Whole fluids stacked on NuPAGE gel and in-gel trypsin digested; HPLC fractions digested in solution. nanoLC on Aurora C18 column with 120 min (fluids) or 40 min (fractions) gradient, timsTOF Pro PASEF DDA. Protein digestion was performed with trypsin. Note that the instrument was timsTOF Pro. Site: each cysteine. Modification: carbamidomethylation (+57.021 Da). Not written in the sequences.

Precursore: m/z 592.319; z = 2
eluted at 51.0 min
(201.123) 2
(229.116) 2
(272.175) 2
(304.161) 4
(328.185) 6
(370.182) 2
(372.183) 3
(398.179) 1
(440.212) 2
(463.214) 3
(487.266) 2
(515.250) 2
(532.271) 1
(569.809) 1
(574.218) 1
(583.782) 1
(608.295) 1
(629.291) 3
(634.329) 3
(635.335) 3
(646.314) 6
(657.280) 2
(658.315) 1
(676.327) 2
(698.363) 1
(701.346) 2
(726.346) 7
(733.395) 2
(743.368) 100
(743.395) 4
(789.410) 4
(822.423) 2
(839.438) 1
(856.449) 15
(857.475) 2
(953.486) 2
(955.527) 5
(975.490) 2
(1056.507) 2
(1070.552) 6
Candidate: IDVIPNVEER
Reliability: 99%
Competing matches: none
Modifications: none; Formula: C51H86N14O18; Theoretical neutral mass: 1182.6245 Da; Explained intensity: 79%; Bonds covered: 7 of 9
Peak annotations:
743.37  y6
856.45  y7
726.35  y6-NH3
646.31  y5
328.19  b3
1070.55  y9
955.53  y8
304.16  y2
372.18  y6^2
635.34  b6-NH3
629.29  y5-NH3
440.21  int. PNVE
515.25  y4-NH3
229.12  b2
201.12  a2
839.44  y7-NH3
532.27  y4